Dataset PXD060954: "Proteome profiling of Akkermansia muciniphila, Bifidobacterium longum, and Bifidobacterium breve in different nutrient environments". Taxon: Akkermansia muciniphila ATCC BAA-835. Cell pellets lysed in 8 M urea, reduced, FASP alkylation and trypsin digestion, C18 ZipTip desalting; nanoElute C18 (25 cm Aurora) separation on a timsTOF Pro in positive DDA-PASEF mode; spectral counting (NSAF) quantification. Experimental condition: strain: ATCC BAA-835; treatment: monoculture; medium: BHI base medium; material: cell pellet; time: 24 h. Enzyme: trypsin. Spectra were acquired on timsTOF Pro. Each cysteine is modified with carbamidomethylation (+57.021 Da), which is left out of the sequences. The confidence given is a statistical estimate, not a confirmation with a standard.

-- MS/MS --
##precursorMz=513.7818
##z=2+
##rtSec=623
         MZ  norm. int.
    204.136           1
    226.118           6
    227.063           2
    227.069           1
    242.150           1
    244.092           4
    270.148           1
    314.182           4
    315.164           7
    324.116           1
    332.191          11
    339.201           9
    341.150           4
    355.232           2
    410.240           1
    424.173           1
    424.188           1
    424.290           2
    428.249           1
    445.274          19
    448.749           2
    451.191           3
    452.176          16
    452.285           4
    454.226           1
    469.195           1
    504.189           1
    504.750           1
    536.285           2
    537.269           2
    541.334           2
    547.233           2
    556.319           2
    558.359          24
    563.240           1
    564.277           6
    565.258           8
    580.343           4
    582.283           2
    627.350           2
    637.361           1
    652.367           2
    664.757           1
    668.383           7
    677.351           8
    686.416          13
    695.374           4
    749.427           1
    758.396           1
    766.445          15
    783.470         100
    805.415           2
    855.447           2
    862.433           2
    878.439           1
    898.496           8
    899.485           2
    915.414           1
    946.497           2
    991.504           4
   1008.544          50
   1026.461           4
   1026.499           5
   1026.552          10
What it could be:
#1 QDPQLIQGK, high
Chemical formula: C44H75N13O15
Theoretical neutral mass: 1025.5506 Da
Mass error: -1.5 ppm
Share of listed intensity explained: 71%
Backbone bonds with an ion: 7 of 8
Protein match: Peptidase M16 domain protein (Amuc_0576, B2UPD6)
Protein's organism: Akkermansia muciniphila
Measured neutral mass: 1025.549 Da
Interpreted peaks: 204.136 y2, 226.118 int PQ, 242.150 int QL, 244.092 b2, 314.182 y3-H2O, 315.164 y3-NH3, 324.116 b3-NH3, 332.191 y3, 339.201 int PQL, 355.232 int QLI, 428.249 y4-NH3, 445.274 y4, 451.191 b4-H2O, 452.176 b4-NH3, 452.285 int PQLI, 454.226 int DPQL, 541.334 y5-NH3, 558.359 y5, 564.277 b5-H2O, 565.258 b5-NH3, 580.343 int PQLIQ, 582.283 b5, 637.361 int PQLIQG, 686.416 y6, 695.374 b6, 766.445 y7-NH3, 783.470 y7, 805.415 b7-H2O, 862.433 b8-H2O, 898.496 y8, 1026.552 prec